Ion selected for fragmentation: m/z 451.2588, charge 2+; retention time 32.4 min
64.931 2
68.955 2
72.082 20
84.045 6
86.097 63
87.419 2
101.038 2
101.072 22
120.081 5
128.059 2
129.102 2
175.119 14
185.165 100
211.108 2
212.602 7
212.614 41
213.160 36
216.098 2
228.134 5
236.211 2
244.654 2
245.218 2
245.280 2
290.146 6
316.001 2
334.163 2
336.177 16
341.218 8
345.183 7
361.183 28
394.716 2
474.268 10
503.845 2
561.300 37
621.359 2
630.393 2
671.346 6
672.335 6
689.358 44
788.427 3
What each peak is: y1 (175.119); y2 (290.146); y3 (361.183); y4 (474.268); y5 (561.300); y6 (689.358); y6 2+ (345.183); y7 (788.427); y7 2+ (394.716); b2 (213.160); b3 (341.218); y6-H2O (671.346); y6-NH3 (672.335); y6-H2O 2+ (336.177); a2 (185.165); int. QS (216.098); int. VQ (228.134); Imm-V (72.082); Imm-Q-NH3 (84.045); Imm-L/I (86.097); Imm-Q (101.072)
Best match: LVQSIADR
Assignment confidence: 99%
Other candidates: n/a
Formula: C38H68N12O13
Theoretical neutral mass: 900.5029 Da
Intensity explained: 84%
Source protein: Proteasome subunit alpha type (CNAG_04071, J9VJH4)
Organism: Cryptococcus neoformans
Stretches of unproven order: none

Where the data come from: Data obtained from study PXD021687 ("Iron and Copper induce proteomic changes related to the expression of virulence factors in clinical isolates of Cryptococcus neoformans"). The sample derives from Cryptococcus neoformans VNI. Conditions of this sample: strain: clinical isolate 2807 (VNI); material: cytoplasmic protein extract of yeast cells; medium: minimal medium. The digestion used trypsin. Mass spectrometer: Q Exactive HF.